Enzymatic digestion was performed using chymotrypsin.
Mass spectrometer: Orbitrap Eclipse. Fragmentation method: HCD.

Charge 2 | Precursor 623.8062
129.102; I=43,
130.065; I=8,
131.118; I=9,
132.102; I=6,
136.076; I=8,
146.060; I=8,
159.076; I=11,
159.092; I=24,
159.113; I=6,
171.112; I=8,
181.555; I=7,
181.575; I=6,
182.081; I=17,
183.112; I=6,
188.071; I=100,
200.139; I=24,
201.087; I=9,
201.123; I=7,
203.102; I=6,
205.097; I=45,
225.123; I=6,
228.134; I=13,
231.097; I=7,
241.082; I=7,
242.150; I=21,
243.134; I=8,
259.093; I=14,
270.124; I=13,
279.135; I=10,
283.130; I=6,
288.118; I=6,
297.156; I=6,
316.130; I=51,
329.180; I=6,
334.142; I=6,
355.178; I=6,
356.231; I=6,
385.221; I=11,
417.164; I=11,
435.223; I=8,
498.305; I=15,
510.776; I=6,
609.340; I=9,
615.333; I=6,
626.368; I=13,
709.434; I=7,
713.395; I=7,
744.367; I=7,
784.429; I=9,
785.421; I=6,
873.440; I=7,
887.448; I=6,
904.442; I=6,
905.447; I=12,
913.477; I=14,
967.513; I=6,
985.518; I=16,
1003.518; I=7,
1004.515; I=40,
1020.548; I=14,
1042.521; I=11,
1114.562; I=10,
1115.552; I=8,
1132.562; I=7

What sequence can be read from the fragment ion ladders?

In neutral form, the 2+ precursor at m/z 623.8062 has a mass of 1245.598 Da.

b ions read from the N-terminal end; the starting point is a proton (1.007):
b ion 385.221: +384.214 = a stretch of undetermined residues
b ion 498.305: +113.084 = L/I
b ion 626.368: +128.063 = Q
b ion 713.395: +87.027 = S
b ion 784.429: +71.034 = A
b ion 913.477: +129.048 = E
b ion 1042.521: +129.044 = E
What remains between the final b ion and the whole peptide (MH+, less water)? 186.07 = W

Putting the steps together: <gap 384.214>LQSAEEW. This is not a full sequence. Leu and Ile weigh the same, so both are written L.

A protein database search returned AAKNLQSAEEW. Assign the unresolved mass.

- AAKN: calculated 384.212, observed 384.214
Its calculated mass is 1245.599 Da, and the precursor gives 1245.598.

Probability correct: 99%
Fragment ions: y2-18 at 316.130, y1 at 205.097, imm W at 159.092, b5 at 498.305, b9 at 913.477, b6 at 626.368, b4 at 385.221, int(SAEE) at 417.164, b10 at 1042.521, b8 at 784.429, b6-17 at 609.340, b7 at 713.395, int(KNL) at 356.231, int(SAE) at 288.118, y2 at 334.142